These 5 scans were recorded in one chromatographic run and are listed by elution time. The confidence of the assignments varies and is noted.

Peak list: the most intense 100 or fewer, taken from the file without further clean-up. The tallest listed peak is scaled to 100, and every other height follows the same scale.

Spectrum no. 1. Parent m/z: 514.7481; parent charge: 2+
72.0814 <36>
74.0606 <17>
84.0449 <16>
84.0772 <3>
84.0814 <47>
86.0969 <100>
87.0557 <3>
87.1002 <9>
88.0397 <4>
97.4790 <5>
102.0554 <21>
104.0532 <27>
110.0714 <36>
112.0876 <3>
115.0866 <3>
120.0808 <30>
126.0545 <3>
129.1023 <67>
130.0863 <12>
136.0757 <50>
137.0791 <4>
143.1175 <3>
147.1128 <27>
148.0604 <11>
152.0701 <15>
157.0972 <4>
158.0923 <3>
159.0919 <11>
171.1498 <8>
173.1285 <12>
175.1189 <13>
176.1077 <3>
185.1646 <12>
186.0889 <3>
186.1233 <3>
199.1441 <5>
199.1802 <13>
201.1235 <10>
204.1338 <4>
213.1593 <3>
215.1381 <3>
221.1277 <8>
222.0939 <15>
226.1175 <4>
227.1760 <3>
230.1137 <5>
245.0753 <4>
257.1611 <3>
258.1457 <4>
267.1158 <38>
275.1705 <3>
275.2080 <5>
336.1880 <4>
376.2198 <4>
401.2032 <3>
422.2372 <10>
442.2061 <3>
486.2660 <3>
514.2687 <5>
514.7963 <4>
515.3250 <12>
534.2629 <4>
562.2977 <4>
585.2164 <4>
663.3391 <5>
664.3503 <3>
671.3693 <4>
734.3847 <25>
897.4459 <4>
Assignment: MYATWTQK
Posterior probability: 99%
Modified residues: none
Theoretical neutral mass: 1027.4797 Da
Protein match: Methylenetetrahydrofolate dehydrogenase [NAD(+)] (MTD1, Q02046)
Protein's organism: Saccharomyces cerevisiae
Neutral mass: 1027.482 Da
Order taken from the database: none
Fragment ions: 74.0606: imm. T, 84.0449: imm. Q-NH3, 84.0814: imm. K-NH3, 104.0532: imm. M, 129.1023: y1-H2O, 130.0863: y1-NH3, 136.0757: imm. Y, 137.0791: imm. Y iso1, 147.1128: y1, 159.0919: imm. W, 257.1611: y2-H2O, 258.1457: y2-NH3, 267.1158: a2, 275.1705: y2, 376.2198: y3, 562.2977: y4, 663.3391: y5, 734.3847: y6, 897.4459: y7

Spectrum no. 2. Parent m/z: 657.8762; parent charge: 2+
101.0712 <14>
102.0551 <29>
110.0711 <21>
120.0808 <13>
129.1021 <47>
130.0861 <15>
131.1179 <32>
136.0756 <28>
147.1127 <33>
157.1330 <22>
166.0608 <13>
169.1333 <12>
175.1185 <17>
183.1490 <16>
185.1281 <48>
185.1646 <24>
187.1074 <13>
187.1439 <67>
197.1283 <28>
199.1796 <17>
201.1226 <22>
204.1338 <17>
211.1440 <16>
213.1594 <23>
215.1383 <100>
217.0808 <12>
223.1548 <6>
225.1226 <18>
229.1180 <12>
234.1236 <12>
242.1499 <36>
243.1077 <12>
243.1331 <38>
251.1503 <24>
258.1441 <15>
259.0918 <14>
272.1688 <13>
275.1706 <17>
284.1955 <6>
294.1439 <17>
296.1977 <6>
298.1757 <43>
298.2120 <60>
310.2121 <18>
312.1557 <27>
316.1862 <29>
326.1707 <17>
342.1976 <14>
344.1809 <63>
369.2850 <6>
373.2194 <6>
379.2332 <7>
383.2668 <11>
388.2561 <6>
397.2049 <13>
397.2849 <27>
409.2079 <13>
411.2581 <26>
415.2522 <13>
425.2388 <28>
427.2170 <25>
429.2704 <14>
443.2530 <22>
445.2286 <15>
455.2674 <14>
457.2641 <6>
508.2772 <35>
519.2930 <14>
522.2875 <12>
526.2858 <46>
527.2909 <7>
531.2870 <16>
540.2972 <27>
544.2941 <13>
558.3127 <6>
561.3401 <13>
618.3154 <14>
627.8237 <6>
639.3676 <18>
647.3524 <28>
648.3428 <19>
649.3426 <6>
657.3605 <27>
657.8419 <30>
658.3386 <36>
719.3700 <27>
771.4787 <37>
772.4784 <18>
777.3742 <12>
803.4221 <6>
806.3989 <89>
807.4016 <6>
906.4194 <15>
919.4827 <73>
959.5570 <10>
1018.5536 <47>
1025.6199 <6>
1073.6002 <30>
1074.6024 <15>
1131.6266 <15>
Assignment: IQNSTPIMLIGK
Posterior probability: 90%
Modified residues: none
Theoretical neutral mass: 1313.7377 Da
Protein match: Midasin (MDN1, Q12019)
Protein's organism: Saccharomyces cerevisiae
Neutral mass: 1313.738 Da
Order taken from the database: I1-Q2, S4-T5, P6-I7, M8-I10
Fragment ions: 101.0712: imm. Q, 129.1021: y1-H2O, 130.0861: y1-NH3, 147.1127: y1, 187.1074: y2-NH3, 204.1338: y2, 225.1226: b2-NH3, 242.1499: b2, 561.3401: y5, 771.4787: y7, 772.4784: y7 iso1, 959.5570: y9, 1073.6002: y10, 1074.6024: y10 iso1

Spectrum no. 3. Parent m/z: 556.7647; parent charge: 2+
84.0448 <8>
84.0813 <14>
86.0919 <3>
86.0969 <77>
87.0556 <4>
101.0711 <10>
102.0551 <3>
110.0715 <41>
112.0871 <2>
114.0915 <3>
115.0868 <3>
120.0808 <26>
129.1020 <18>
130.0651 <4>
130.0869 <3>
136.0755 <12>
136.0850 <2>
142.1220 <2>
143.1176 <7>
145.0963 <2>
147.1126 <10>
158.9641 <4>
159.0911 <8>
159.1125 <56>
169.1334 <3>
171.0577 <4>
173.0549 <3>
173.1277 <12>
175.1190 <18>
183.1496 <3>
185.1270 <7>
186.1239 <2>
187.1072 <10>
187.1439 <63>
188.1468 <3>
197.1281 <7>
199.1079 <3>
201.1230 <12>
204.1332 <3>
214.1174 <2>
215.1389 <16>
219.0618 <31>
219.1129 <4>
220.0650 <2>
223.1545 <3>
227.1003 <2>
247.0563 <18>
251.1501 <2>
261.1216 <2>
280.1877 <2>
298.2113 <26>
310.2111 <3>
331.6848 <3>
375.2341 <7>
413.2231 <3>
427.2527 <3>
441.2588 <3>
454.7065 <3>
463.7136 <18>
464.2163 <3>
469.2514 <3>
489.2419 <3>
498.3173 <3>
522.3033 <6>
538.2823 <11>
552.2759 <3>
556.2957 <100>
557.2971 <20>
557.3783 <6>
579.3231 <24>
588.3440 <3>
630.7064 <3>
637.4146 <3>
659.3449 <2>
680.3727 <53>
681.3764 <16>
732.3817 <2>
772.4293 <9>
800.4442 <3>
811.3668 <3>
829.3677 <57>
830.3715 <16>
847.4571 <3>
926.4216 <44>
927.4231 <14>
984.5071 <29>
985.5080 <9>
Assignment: SVPC(mmts)TGFLSR
Posterior probability: 99%
Modified residues: methylthio (MMTS) blocking on C4
Theoretical neutral mass: 1111.5154 Da
Protein match: Long-chain-fatty-acid--CoA ligase 3 (FAA3, P39002)
Protein's organism: Saccharomyces cerevisiae
Neutral mass: 1111.515 Da
Order taken from the database: S1-V2, L8-S9
Fragment ions: 86.0969: imm. L/I, 112.0871: imm. R-NH3, 120.0808: imm. F, 159.1125: a2, 169.1334: int VP-CO, 173.1277: int LS-CO, 175.1190: y1, 187.1072: b2, 197.1281: int VP, 201.1230: int LS, 219.0618: int PC(mmts)-CO, 220.0650: int PC(mmts)-CO iso1, 247.0563: int PC(mmts), 331.6848: y6-H2O++, 375.2341: y3, 454.7065: y8-H2O++, 463.7136: y8++, 464.2163: y8++ iso1, 522.3033: y4, 579.3231: y5, 680.3727: y6, 681.3764: y6 iso1, 829.3677: y7, 830.3715: y7 iso1, 926.4216: y8, 927.4231: y8 iso1
Apparently also in the isolation window: TIAFIHPDLGIGGAER, 3+, precursor 556.30. Ions: 215.1389: b2, 489.2419: y5, 659.3449: y7, 772.4293: y8, 984.5071: y10

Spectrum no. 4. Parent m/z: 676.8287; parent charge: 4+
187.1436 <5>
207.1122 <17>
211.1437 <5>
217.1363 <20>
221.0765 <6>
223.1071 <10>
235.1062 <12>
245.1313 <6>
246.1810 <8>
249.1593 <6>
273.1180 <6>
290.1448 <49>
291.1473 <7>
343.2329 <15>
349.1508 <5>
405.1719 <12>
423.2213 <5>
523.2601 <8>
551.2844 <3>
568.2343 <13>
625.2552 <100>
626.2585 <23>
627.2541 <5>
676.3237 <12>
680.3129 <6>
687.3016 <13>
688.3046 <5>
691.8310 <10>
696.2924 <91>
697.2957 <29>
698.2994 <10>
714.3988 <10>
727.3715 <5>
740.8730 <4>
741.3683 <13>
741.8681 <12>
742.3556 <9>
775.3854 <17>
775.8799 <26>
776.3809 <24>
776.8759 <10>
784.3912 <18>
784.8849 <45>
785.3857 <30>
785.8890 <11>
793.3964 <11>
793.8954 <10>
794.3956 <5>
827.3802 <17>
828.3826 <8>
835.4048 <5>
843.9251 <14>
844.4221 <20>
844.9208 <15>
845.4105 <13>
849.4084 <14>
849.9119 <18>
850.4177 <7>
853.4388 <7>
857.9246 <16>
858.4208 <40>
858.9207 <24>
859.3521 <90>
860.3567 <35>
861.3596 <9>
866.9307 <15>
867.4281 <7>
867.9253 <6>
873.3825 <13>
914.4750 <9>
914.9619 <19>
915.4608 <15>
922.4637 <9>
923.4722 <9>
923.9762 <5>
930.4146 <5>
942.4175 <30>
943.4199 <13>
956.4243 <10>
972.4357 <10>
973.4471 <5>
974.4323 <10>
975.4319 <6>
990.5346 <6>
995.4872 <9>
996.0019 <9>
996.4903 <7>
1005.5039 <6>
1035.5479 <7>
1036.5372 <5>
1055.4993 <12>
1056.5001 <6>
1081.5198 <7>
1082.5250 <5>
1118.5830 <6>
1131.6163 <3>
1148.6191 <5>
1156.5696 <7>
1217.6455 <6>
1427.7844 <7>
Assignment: QGYTQHGGLRPFGVSFIYAGYDDR
Posterior probability: 99%
Modified residues: none
Theoretical neutral mass: 2703.2830 Da
Protein match: Proteasome subunit alpha type-3 (PRE9, P23638)
Protein's organism: Saccharomyces cerevisiae
Neutral mass: 2703.286 Da
Order taken from the database: Q1-Y3, T4-H6, G7-S15, D23-R24
Fragment ions: 207.1122: int SF-CO, 235.1062: int SF, 273.1180: y2-NH3, 290.1448: y2, 291.1473: y2 iso1, 349.1508: b3, 405.1719: y3, 568.2343: y4, 625.2552: y5, 626.2585: y5 iso1, 691.8310: b13-NH3++, 696.2924: y6, 697.2957: y6 iso1, 698.2994: y6 iso2, 740.8730: b14-H2O++, 741.3683: b14-NH3++, 741.8681: b14-NH3++ iso1, 784.3912: b15-H2O++, 784.8849: b15-NH3++, 785.3857: b15-NH3++ iso1, 785.8890: b15-NH3++ iso2, 793.3964: b15++, 793.8954: b15++ iso1, 794.3956: b15++ iso2, 857.9246: b16-H2O++, 858.4208: b16-NH3++, 858.9207: b16-NH3++ iso1, 859.3521: y7, 860.3567: y7 iso1, 861.3596: y7 iso2, 866.9307: b16++, 867.4281: b16++ iso1, 867.9253: b16++ iso2, 914.9619: b17-NH3++, 915.4608: b17-NH3++ iso1, 972.4357: y8, 973.4471: y8 iso1, 995.4872: y18++, 996.0019: b18-H2O++, 1055.4993: y19-NH3++, 1081.5198: b10-NH3, 1082.5250: b10-NH3 iso1

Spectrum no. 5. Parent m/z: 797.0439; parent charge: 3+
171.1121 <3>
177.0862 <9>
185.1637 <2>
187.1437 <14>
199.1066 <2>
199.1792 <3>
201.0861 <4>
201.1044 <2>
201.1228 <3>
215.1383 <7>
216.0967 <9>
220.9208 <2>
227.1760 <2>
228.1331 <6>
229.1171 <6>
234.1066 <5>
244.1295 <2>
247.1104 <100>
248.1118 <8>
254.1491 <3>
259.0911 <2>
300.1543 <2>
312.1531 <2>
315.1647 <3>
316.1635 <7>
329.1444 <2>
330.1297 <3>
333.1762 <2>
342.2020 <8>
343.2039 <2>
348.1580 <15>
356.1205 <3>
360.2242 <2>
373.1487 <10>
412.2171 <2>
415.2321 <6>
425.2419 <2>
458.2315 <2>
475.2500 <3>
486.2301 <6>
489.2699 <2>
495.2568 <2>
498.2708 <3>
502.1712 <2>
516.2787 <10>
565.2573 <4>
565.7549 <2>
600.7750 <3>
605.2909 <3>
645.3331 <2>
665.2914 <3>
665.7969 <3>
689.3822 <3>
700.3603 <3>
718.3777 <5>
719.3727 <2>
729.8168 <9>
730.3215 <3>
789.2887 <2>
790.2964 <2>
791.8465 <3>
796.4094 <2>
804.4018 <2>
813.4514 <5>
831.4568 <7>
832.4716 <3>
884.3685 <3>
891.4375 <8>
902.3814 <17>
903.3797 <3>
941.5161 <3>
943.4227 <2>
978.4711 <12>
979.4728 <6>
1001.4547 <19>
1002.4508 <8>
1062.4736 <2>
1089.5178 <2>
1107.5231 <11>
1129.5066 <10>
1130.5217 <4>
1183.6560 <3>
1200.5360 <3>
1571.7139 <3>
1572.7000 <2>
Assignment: M(ox)MANHSTIVQAEELWADIVGSA
Posterior probability: 55%
Other candidates: MM(ox)ANHSTIVQAEELWADIVGSA - 40%
Protein match: Anthranilate synthase component 1 (TRP2, P00899)
Protein's organism: Saccharomyces cerevisiae
Neutral mass: 2388.110 Da
Fragment ions (best match): 177.0862: y2, 216.0967: y3-H2O, 234.1066: y3, 244.1295: int VGS, 300.1543: int ADI, 315.1647: y4-H2O, 329.1444: int QAE, 330.1297: int AEE, 333.1762: y4, 373.1487: int WAD, 486.2301: int LWAD, 565.2573: b10++, 565.7549: b10++ iso1, 600.7750: b11++, 665.2914: b12++, 665.7969: b12++ iso1, 729.8168: b13++, 730.3215: b13++ iso1, 789.2887: b7, 790.2964: b7 iso1, 884.3685: b8-H2O, 902.3814: b8, 903.3797: b8 iso1, 1001.4547: b9, 1002.4508: b9 iso1, 1129.5066: b10, 1200.5360: b11, 1571.7139: b14

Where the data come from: Species of origin: Saccharomyces cerevisiae. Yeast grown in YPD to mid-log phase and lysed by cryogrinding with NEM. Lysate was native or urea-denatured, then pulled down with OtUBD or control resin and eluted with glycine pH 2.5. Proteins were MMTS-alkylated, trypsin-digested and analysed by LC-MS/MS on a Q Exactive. Sample conditions: material: whole cell lysate, affinity pulldown eluate; medium: YPD; time: mid-exponential phase. Peptides were produced with trypsin as the protease. The measurements were made on Q Exactive.